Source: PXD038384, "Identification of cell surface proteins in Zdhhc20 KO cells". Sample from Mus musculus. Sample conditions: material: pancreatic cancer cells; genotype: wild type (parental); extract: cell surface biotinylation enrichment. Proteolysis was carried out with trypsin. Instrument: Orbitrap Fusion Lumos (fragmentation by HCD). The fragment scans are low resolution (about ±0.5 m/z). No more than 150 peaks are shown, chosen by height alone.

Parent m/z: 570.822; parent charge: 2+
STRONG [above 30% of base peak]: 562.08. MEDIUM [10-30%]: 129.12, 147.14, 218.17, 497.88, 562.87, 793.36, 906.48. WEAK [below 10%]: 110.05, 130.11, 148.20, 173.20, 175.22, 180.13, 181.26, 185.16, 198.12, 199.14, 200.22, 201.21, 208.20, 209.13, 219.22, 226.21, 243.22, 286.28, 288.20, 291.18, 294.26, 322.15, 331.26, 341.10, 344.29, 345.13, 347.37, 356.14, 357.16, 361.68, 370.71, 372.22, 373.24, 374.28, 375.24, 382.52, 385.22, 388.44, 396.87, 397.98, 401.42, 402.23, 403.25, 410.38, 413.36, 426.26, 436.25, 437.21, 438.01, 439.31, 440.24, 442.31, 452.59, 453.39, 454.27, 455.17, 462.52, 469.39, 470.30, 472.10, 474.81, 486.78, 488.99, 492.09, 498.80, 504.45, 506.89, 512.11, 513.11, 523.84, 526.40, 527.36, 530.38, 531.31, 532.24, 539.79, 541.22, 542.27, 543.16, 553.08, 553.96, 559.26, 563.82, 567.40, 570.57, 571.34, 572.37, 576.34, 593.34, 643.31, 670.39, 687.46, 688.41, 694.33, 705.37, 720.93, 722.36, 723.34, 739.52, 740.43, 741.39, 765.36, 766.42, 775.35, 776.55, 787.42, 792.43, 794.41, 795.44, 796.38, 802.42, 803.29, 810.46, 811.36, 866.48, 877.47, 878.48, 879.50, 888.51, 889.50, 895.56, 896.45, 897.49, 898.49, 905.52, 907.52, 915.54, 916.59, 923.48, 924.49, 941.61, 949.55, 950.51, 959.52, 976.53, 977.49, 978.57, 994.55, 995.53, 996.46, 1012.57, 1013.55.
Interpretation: QPLDREAIAK - 99%
Molecular formula: C49H85N15O16 | Calculated monoisotopic mass: 1139.6299 Da | Backbone bonds with an ion: 5 of 9 | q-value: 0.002 | Protein match: Cadherin-1 (Cdh1, P09803) | Position in protein: 220-229 | Taxon: Mus musculus | Cleavage: one end was not made by the enzyme
Annotation: 129.12 is y1-H2O, 147.14 is y1, 200.22 is y2-H2O, 208.20 is b2-H2O, 218.17 is y2, 402.23 is y4, 497.88 is b9²⁺ or y9-H2O²⁺, 506.89 is y9²⁺, 562.08 is p-H2O²⁺, 722.36 is b6-NH3, 723.34 is b6-NH3 M+1, 793.36 is b7-NH3, 794.41 is b7-NH3 M+1, 905.52 is b8-H2O, 906.48 is b8-NH3, 907.52 is b8-NH3 M+1, 915.54 is y8, 916.59 is y8 M+1, 923.48 is b8, 924.49 is b8 M+1, 977.49 is b9-NH3, 978.57 is b9-NH3 M+1, 1012.57 is y9, 1013.55 is y9 M+1